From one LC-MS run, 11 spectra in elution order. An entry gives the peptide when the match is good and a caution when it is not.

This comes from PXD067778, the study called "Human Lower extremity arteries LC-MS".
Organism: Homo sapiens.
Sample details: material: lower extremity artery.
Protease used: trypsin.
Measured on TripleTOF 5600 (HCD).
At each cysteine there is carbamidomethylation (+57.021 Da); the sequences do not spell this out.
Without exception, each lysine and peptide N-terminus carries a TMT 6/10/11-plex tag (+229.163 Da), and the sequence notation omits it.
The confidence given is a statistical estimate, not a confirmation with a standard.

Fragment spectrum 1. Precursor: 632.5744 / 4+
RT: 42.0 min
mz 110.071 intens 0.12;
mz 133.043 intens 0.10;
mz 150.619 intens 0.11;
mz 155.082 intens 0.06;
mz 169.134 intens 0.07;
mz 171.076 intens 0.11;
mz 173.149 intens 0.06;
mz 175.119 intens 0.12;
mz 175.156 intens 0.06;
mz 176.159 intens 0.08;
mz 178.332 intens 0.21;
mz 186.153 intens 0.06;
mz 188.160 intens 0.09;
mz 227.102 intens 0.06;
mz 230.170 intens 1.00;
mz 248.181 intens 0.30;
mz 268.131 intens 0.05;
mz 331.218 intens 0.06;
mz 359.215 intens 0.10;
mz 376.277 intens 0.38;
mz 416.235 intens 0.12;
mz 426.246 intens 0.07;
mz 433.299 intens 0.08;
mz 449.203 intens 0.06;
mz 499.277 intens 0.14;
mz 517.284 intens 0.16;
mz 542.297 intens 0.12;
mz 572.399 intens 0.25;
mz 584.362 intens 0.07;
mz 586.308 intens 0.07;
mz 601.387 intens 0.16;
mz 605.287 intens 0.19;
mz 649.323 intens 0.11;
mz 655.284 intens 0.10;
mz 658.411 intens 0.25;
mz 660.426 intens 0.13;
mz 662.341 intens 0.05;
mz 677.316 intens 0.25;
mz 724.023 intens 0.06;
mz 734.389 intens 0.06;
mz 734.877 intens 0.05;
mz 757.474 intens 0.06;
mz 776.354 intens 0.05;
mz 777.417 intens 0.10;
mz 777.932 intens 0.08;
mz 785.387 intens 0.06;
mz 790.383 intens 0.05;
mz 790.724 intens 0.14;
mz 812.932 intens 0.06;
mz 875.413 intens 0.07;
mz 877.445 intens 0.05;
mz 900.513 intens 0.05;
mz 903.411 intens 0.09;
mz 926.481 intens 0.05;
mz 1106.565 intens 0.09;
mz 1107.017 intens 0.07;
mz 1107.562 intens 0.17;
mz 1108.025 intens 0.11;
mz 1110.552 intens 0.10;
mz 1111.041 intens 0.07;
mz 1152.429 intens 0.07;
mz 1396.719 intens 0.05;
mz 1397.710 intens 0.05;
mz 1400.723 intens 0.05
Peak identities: {"whole tag": 230.170, "y1": 376.277, "b4": 677.316, "y3": 572.399, "b3": 517.284, "b3-H2O": 499.277, "y10 3+": 542.297, "b2": 416.235, "a4": 649.323, "b1": 359.215, "y9 2+": 777.417, "C(cam) immonium": 133.043, "b6": 903.411, "a6": 875.413, "y10 2+": 812.932, "a1": 331.218}
Match: EGTCPEAPTDECKPVK and a sodium ion in place of a proton (+21.982 Da), position not fixed by the fragments
Estimated probability: 0.90
Protein: Serotransferrin (TF, P02787)

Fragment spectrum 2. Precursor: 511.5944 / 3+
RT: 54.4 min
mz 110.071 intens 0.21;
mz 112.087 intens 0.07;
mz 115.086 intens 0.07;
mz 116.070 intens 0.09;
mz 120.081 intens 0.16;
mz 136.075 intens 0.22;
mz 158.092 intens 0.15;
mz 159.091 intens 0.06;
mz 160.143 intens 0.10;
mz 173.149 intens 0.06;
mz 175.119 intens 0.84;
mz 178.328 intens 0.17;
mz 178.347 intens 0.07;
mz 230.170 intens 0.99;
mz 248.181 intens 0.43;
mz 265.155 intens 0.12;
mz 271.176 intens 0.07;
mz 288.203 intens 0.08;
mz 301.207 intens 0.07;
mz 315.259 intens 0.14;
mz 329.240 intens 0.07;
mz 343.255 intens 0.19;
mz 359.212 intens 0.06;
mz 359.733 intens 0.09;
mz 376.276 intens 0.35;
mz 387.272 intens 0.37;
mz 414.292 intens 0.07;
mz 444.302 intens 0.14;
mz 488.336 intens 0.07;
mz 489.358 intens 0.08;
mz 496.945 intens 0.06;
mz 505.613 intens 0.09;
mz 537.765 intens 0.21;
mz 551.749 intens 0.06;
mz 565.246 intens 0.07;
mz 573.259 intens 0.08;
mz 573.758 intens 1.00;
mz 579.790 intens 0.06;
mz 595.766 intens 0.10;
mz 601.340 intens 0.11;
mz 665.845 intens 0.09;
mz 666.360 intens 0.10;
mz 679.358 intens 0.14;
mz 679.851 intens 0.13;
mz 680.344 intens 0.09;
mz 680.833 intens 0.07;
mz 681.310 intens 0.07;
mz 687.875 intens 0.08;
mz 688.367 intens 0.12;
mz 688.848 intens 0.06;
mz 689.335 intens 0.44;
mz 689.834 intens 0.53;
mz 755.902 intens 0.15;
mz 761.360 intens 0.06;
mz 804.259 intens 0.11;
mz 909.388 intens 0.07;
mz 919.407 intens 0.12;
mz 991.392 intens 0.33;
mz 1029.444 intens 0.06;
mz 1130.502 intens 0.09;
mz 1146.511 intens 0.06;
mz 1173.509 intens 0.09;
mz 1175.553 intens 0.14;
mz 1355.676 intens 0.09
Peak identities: {"whole tag": 230.170, "y1": 175.119, "y3": 387.272, "Y immonium": 136.075, "b1": 343.255, "y1-NH3": 158.092, "b2": 444.302, "a1": 315.259, "y10 2+": 595.766, "y10-NH3": 1173.509, "y2": 288.203, "y8-NH3": 909.388, "R-NH3 immonium": 112.087, "y2-NH3": 271.176, "b8": 1146.511}
Match: ITYGQCGDVLR plus a sodium ion in place of a proton (+21.982 Da), site not determined
Estimated probability: 0.90

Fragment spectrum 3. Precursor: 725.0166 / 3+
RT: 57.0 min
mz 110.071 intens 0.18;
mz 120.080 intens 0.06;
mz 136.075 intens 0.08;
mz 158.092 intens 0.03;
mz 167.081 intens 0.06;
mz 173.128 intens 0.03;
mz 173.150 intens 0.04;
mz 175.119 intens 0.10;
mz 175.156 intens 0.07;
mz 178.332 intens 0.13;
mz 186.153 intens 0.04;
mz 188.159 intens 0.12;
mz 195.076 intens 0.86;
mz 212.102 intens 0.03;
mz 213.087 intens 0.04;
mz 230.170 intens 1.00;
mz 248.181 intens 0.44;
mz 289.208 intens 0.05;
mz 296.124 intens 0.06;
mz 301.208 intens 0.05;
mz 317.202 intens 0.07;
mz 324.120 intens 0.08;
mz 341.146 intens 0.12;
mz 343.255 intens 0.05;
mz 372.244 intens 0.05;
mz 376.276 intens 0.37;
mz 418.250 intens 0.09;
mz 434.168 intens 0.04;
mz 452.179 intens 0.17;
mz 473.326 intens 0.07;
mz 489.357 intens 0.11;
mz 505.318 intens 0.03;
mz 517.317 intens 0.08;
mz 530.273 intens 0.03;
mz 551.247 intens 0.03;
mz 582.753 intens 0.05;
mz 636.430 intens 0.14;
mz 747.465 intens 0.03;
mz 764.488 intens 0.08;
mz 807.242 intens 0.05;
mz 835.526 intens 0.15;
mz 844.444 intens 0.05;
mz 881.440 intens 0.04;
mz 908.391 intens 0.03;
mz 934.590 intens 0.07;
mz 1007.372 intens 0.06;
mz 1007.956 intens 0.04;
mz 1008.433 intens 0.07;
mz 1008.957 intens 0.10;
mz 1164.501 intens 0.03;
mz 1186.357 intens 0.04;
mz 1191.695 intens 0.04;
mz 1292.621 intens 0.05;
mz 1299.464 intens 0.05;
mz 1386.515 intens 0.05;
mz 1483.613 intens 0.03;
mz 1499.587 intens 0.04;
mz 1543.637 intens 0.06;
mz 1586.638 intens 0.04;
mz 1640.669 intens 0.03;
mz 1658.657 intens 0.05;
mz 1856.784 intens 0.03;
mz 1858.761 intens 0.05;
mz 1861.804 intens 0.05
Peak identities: {"whole tag": 230.170, "y1": 376.276, "b2": 418.250, "Y immonium": 136.075, "b3": 517.317, "b1": 317.202, "y10": 1543.637, "y7 2+": 582.753, "a1": 289.208, "y5": 844.444, "y7": 1164.501}
Match: STVISYECCPGYEK with a sodium ion in place of a proton (+21.982 Da) (unlocalised)
Estimated probability: 0.40

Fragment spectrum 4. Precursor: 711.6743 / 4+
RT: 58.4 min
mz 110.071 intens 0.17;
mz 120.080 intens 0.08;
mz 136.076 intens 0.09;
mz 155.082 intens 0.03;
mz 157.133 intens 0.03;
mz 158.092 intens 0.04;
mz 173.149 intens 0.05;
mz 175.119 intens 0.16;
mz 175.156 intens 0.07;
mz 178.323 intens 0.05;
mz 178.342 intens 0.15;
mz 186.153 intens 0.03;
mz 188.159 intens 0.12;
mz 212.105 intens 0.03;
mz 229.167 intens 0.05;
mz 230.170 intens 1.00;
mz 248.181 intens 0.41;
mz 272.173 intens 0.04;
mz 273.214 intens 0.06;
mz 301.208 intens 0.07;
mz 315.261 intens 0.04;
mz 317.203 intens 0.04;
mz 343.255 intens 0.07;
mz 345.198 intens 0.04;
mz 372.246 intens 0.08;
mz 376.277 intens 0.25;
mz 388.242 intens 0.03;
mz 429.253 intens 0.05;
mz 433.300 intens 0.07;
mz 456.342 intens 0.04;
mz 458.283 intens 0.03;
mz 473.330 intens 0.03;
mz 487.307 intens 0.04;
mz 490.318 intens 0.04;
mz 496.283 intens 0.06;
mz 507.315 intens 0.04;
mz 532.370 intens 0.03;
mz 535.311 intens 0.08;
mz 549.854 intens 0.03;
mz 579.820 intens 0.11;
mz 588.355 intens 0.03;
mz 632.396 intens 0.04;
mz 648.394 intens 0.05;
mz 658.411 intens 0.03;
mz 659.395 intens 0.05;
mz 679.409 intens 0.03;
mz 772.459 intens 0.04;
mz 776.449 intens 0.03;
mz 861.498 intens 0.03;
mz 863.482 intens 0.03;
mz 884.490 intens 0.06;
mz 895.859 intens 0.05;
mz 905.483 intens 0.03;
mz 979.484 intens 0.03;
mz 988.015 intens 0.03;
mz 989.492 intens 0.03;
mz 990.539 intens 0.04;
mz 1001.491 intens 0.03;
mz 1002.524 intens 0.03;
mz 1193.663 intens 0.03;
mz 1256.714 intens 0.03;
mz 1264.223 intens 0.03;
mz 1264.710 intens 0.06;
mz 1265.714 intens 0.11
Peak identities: {"whole tag": 230.170, "y1": 376.277, "Y immonium": 136.076, "b2": 372.246, "b3": 535.311, "b1": 301.208, "b12 2+": 884.490, "a1": 273.214, "b4": 648.394, "a3": 507.315, "b14-H2O 2+": 990.539, "b5": 776.449}
Match: AAYLQETGKPLDETLKK plus a sodium ion in place of a proton (+21.982 Da), site not determined
Estimated probability: 0.90
Protein: Annexin A1 (ANXA1, P04083)

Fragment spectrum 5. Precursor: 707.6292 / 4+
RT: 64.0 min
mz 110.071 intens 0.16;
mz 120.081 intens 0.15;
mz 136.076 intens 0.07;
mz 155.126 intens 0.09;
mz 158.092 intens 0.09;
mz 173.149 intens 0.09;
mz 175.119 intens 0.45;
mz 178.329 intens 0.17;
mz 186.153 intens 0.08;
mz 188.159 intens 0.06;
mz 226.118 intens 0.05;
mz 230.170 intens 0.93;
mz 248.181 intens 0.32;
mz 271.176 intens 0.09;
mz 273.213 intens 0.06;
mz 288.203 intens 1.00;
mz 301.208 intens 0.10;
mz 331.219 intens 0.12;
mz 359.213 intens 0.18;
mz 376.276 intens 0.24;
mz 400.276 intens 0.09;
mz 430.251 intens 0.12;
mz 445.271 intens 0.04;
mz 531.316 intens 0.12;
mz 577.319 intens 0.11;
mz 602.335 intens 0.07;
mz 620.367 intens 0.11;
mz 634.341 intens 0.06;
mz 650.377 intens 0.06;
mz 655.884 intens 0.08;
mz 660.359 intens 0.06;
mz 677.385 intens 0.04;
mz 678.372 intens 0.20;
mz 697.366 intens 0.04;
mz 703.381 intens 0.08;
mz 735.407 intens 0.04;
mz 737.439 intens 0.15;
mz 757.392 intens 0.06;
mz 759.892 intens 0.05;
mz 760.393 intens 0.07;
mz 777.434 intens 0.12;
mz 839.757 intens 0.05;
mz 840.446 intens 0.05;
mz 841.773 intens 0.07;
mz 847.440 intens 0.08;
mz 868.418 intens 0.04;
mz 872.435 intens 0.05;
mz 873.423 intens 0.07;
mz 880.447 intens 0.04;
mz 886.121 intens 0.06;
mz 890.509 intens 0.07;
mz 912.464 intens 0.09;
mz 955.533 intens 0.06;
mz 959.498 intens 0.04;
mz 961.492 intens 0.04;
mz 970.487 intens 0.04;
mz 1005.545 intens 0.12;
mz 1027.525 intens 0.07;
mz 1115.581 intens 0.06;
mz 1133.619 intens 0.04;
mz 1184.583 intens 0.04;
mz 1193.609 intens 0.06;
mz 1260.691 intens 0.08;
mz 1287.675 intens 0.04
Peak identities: {"y2": 288.203, "whole tag": 230.170, "y1": 175.119, "b4": 678.372, "b1": 359.213, "F immonium": 120.081, "b2": 430.251, "b5": 777.434, "b7": 1005.545, "a1": 331.219, "b3": 577.319, "y1-NH3": 158.092, "b14 2+": 912.464, "y2-NH3": 271.176, "b18 3+": 847.440, "prec-NH3 4+": 703.381, "int. DKE": 602.335, "b6": 890.509, "b8-H2O": 1115.581, "b4-H2O": 660.359, "b8": 1133.619, "b15-NH3 2+": 961.492, "y5 2+": 445.271}
Match: EAFTVIDQNRDGIIDKEDLR and a sodium ion in place of a proton (+21.982 Da), position not fixed by the fragments
Estimated probability: 0.90
Protein: Myosin regulatory light chain 11 (MYL11, Q96A32)

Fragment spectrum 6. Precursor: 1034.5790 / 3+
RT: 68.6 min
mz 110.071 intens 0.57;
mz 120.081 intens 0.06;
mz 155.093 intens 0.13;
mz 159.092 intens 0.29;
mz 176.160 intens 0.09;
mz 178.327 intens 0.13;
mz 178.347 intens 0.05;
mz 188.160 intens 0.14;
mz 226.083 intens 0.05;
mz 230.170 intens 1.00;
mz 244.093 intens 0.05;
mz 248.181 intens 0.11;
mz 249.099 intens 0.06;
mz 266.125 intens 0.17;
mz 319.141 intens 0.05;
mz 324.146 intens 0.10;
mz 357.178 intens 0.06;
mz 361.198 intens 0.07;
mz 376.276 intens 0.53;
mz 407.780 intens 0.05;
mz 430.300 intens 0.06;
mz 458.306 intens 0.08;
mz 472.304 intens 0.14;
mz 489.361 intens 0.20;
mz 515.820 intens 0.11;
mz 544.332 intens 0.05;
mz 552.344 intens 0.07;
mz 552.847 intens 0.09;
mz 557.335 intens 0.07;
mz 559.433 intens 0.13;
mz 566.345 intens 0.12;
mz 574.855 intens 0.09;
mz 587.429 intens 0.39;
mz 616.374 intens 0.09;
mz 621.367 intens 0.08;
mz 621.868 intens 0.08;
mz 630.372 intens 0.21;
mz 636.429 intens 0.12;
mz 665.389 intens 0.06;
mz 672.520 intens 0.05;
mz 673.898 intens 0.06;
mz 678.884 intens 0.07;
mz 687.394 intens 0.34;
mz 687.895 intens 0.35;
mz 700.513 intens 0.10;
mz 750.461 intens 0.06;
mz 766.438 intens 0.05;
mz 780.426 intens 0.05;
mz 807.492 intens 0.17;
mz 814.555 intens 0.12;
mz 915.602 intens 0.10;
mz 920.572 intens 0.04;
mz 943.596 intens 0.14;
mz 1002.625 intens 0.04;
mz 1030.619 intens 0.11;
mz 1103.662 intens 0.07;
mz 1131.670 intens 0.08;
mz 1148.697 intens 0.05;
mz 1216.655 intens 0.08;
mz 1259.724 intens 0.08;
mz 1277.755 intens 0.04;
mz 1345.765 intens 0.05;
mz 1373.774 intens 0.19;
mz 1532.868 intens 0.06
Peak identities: {"whole tag": 230.170, "H immonium": 110.071, "y1": 376.276, "b1": 587.429, "b8 2+ 13C": 687.895, "b8 2+": 687.394, "W immonium": 159.092, "b7 2+": 630.372, "y2": 489.361, "b8": 1373.774, "y5": 807.492, "int. HQ": 266.125, "b4 2+": 472.304, "b4": 943.596, "a1": 559.433, "b6 2+": 566.345, "b3": 814.555, "y3": 636.429, "b5 2+": 515.820, "b5": 1030.619, "b2": 700.513, "int. WH": 324.146, "a4": 915.602, "b7-NH3 2+": 621.868, "b6": 1131.670, "b7": 1259.724, "b7-H2O 2+": 621.367, "b8-NH3 2+": 678.884, "b6-H2O 2+": 557.335, "y4": 750.461, "int. INE": 357.178, "F immonium": 120.081, "a2": 672.520, "int. NE": 244.093, "int. NE-H2O": 226.083, "b3 2+": 407.780, "int. GNF": 319.141, "b9 2+": 780.426, "y6": 920.572}
Match: KINESTQNWHQLENIGNFIK at M+1
Estimated probability: 0.98
Protein: Calponin-1 (CNN1, P51911)

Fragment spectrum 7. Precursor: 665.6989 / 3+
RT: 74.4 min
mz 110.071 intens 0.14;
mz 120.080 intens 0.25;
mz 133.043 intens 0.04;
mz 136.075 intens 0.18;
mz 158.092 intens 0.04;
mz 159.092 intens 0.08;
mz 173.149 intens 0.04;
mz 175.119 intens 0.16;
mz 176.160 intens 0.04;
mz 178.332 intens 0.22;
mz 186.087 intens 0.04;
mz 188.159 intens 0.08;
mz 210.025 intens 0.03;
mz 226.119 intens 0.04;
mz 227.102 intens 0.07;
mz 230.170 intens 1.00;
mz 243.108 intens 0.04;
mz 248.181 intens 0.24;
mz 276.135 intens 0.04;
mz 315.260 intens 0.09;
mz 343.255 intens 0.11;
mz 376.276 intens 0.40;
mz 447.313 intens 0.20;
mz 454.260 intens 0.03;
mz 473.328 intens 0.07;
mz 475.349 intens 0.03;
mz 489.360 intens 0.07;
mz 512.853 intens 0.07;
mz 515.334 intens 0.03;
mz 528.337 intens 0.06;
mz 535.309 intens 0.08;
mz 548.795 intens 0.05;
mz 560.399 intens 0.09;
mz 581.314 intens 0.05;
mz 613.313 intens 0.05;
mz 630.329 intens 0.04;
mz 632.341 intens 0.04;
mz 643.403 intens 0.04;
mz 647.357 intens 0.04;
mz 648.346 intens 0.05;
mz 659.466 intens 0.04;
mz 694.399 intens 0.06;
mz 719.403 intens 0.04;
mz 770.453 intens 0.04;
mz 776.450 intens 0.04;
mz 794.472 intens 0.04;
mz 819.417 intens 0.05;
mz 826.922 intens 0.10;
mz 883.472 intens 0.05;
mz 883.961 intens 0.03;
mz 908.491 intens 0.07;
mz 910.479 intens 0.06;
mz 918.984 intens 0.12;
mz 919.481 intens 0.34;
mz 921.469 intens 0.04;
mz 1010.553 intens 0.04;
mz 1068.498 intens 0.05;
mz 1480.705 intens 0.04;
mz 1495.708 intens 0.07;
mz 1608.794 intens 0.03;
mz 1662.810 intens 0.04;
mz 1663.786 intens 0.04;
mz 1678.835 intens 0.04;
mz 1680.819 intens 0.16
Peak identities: {"whole tag": 230.170, "y1": 376.276, "y2": 447.313, "b1": 343.255, "y12 2+": 826.922, "a1": 315.260, "b3": 528.337, "y8 2+": 613.313, "b5": 770.453}
Match: IGQLEEQLEQEAK plus a sodium ion in place of a proton (+21.982 Da), site not determined
Estimated probability: 0.90
Protein: Myosin-10 (MYH10, P35580)

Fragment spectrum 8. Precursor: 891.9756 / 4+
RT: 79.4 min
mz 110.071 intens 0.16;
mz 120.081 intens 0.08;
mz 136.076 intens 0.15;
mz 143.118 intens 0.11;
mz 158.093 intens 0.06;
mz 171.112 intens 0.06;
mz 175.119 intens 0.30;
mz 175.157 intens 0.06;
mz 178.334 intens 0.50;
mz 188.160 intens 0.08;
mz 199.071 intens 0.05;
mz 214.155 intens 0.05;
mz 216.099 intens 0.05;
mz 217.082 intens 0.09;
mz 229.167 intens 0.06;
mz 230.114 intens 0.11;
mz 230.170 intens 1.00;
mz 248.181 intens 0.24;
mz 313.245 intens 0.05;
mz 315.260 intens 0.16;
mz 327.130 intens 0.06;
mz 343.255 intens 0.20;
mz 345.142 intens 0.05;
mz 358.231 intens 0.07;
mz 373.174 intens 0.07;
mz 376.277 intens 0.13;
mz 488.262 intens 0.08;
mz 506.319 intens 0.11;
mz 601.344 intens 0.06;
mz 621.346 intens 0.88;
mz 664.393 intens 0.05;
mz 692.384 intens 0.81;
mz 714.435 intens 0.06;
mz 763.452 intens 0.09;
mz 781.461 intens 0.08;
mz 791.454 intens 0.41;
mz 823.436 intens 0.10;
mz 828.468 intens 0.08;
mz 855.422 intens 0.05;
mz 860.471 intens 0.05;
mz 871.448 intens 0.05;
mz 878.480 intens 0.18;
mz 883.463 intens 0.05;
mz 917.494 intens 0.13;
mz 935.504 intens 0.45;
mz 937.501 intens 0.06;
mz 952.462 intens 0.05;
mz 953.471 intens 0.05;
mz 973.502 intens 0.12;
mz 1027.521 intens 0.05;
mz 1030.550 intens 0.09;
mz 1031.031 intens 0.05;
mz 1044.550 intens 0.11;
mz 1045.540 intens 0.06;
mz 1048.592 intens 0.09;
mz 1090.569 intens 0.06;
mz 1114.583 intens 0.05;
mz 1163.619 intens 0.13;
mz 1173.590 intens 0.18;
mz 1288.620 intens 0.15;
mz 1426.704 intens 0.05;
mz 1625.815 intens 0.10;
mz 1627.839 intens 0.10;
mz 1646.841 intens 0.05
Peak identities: {"whole tag": 230.170, "b3": 621.346, "b4": 692.384, "b7": 935.504, "b5": 791.454, "y1": 175.119, "b1": 343.255, "b6": 878.480, "y10": 1173.590, "H immonium": 110.071, "a1": 315.260, "Y immonium": 136.076, "y11": 1288.620, "b7-H2O": 917.494, "b9": 1163.619, "y14 2+": 973.502, "int. TQ": 230.114, "y9": 1044.550, "int. AV-CO": 143.118, "b2": 506.319, "y12 2+": 823.436, "b8": 1048.592, "int. DT": 217.082, "y7": 828.468, "y4": 488.262, "int. DAVS": 373.174, "y1-NH3": 158.093, "int. AV": 171.112, "y6": 714.435, "int. DTQ-H2O": 327.130, "y5": 601.344, "b6-H2O": 860.471, "int. DT-H2O": 199.071, "y13-NH3 2+": 883.463, "int. DTQ": 345.142, "a4": 664.393, "y9-NH3": 1027.521}
Match: IYDAVSGIDTQIIYHKDESENLLNQAR at M+1
Estimated probability: 0.98
Protein: Laminin subunit alpha-4 (LAMA4, Q16363)

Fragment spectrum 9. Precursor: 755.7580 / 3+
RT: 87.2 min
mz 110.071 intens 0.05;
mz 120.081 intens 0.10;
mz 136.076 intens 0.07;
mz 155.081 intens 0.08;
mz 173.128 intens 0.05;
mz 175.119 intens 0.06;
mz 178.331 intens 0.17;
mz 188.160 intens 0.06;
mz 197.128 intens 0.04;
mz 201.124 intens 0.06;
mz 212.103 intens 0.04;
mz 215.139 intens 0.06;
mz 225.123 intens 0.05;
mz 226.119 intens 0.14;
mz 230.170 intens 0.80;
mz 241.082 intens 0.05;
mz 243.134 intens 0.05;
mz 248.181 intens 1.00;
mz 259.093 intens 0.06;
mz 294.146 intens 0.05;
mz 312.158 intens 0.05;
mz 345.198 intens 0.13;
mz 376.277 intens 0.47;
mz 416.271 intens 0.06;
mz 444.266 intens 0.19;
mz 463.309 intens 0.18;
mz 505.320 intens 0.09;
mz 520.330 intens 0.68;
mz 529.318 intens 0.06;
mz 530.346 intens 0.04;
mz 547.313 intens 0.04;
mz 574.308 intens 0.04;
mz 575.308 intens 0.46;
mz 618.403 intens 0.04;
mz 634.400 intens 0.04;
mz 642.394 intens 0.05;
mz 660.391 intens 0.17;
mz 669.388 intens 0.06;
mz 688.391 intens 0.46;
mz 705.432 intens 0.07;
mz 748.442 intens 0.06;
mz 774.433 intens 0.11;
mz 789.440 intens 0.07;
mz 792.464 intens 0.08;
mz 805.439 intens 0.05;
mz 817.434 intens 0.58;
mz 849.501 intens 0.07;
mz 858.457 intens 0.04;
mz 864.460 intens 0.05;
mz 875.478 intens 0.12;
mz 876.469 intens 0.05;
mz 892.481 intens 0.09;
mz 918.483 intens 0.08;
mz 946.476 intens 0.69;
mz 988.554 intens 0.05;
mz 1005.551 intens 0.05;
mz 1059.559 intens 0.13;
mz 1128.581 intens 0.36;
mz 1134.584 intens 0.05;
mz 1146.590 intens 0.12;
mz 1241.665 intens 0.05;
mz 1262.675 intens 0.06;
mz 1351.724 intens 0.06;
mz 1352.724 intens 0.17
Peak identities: {"whole tag": 230.170, "b6": 946.476, "y3": 520.330, "b5": 817.434, "y1": 376.277, "b4": 688.391, "b3": 575.308, "b8-H2O": 1128.581, "b2": 444.266, "y2": 463.309, "b7": 1059.559, "b1": 345.198, "y6-NH3": 875.478, "b8": 1146.590, "y5-NH3": 774.433, "b14-H2O 2+": 892.481, "a6": 918.483, "a5": 789.440, "int. EE": 259.093, "int. LS": 201.124, "int. LT": 215.139, "a2": 416.271, "int. LE-H2O": 225.123, "int. LS-CO": 173.128, "b13-NH3 2+": 864.460, "int. LE": 243.134, "int. EE-H2O": 241.082, "b9-H2O": 1241.665, "int. LT-H2O": 197.128, "a3": 547.313}
Match: DVMLEELSLLTN[+0.9840]RGSK at M+1
Estimated probability: 0.90
Protein: Myozenin-1 (MYOZ1, Q9NP98)

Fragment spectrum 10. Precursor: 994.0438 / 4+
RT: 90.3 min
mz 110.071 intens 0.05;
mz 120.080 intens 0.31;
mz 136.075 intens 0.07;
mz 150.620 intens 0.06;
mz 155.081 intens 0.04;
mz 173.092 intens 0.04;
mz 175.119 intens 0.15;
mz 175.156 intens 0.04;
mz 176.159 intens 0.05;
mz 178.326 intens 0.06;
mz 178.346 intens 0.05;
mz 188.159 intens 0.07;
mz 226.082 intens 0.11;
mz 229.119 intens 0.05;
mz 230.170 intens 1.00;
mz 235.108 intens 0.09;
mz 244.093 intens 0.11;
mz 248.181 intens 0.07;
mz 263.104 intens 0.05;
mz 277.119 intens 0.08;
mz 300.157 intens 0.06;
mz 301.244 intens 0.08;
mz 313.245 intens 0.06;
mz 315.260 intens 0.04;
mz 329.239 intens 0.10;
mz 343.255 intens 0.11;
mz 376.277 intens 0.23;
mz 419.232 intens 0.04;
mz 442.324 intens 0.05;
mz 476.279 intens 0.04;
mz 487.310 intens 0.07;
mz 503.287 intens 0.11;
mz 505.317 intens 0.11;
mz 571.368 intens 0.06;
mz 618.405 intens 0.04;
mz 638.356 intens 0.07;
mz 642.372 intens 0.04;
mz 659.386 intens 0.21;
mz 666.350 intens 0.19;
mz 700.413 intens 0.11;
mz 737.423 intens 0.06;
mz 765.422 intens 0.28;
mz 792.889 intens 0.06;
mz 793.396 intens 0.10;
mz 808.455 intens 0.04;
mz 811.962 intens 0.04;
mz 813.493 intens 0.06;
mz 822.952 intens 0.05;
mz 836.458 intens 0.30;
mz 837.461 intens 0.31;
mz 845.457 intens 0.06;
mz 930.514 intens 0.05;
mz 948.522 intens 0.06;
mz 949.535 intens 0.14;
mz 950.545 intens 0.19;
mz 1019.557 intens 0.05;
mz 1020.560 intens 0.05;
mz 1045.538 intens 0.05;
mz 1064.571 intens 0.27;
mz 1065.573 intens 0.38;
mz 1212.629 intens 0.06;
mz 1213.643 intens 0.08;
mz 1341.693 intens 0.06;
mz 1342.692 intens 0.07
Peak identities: {"whole tag": 230.170, "y6": 659.386, "b6": 950.545, "y1": 175.119, "b4": 700.413, "b1": 329.239, "a1": 301.244, "b3": 571.368, "y8": 845.457, "y12 2+": 737.423, "b5": 813.493, "H immonium": 110.071, "b2": 442.324, "y10": 1045.538, "y14 2+": 808.455, "b10 2+": 811.962}
Match: VLEELHKAEDSLLAAEEAAAKAEADVASLNR plus a sodium ion in place of a proton (+21.982 Da), site not determined
Estimated probability: 0.40

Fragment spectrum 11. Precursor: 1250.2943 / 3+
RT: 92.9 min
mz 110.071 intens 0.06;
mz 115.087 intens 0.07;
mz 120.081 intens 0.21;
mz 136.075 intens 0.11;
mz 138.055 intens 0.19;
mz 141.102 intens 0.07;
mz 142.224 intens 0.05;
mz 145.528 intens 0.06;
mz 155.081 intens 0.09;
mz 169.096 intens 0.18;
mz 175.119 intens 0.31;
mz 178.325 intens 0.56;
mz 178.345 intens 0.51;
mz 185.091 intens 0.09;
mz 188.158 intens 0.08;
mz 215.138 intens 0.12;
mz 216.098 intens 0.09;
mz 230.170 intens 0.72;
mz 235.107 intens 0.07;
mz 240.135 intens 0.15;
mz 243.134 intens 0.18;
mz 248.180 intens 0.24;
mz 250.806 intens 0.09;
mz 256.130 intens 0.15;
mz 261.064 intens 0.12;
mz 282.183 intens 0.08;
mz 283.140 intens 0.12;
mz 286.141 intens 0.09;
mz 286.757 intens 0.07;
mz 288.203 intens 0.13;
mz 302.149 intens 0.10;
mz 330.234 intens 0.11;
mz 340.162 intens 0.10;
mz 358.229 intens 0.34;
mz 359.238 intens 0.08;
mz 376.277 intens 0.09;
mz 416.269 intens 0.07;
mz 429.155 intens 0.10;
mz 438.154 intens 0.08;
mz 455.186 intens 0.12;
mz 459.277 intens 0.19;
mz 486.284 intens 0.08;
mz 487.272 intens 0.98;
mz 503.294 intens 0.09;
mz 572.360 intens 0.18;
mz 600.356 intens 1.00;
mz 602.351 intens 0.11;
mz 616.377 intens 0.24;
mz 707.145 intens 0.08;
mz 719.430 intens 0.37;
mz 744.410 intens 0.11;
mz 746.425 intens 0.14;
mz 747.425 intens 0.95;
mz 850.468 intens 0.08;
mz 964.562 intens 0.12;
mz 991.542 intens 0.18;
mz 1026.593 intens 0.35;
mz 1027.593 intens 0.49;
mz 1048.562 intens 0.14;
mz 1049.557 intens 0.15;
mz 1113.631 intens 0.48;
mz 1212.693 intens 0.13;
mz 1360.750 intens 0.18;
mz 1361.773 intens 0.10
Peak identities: {"b3": 600.356, "b2": 487.272, "b4": 747.425, "whole tag": 230.170, "y10 13C": 1027.593, "y11": 1113.631, "a4": 719.430, "y10": 1026.593, "b1": 358.229, "y1": 175.119, "y6": 616.377, "F immonium": 120.081, "a2": 459.277, "a3": 572.360, "b6": 991.542, "int. EL": 243.134, "int. PA": 169.096, "int. SPA": 256.130, "b7 13C": 1049.557, "b7": 1048.562, "y2": 288.203, "y12": 1212.693, "int. EL-CO": 215.138, "int. PGQ": 283.140, "int. PGQGD": 455.186, "a1": 330.234, "int. PFG": 302.149, "int. GPGQ": 340.162, "int. SP": 185.091, "y5": 503.294, "int. GP": 155.081, "int. GDL": 286.141, "int. SGA": 216.098, "int. PAL": 282.183, "y3": 359.238, "int. PA-CO": 141.102}
Match: QELFPFGPGQGDLELEDGDDFVSPALELSGALR at M+1
Estimated probability: 0.90
Protein: Nidogen-1 (NID1, P14543)